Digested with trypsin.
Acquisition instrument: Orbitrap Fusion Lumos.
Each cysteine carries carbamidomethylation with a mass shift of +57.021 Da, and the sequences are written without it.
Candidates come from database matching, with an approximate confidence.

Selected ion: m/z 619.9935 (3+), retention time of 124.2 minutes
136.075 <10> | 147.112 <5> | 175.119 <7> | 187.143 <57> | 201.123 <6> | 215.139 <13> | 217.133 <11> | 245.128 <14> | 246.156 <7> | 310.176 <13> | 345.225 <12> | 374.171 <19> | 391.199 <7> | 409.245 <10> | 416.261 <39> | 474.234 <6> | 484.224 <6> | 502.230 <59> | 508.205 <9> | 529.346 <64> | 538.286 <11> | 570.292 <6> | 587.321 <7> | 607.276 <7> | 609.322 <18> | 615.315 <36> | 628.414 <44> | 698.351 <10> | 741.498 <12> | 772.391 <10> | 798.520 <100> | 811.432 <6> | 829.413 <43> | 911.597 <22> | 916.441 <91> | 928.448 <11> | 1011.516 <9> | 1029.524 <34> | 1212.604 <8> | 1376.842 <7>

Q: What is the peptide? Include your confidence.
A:
  TLPFEQILSGYAEVYK (prob. 99%)

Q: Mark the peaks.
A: 147.112 [y1]; 310.176 [y2]; 409.245 [y3]; 538.286 [y4]; 609.322 [y5]; 772.391 [y6]; 829.413 [y7]; 916.441 [y8]; 1029.524 [y9]; 215.139 [b2]; 1011.516 [y9-H2O]; 570.292 [b5-H2O]; 698.351 [b6-H2O]; 811.432 [b7-H2O]; 187.143 [a2]; 201.123 [internal LS]; 217.133 [internal PF-CO]; 245.128 [internal PF]; 374.171 [internal PFE]; 502.230 [internal PFEQ]; 615.315 [internal PFEQI]; 136.075 [immonium Y]
Probably mixed in: ASTNATADLTIGLVLAVAR (3+), giving 175.119 [y1]; 246.156 [y2]; 345.225 [y3]; 416.261 [y4]; 529.346 [y5]; 628.414 [y6]; 741.498 [y7]; 798.520 [y8]; 911.597 [y9]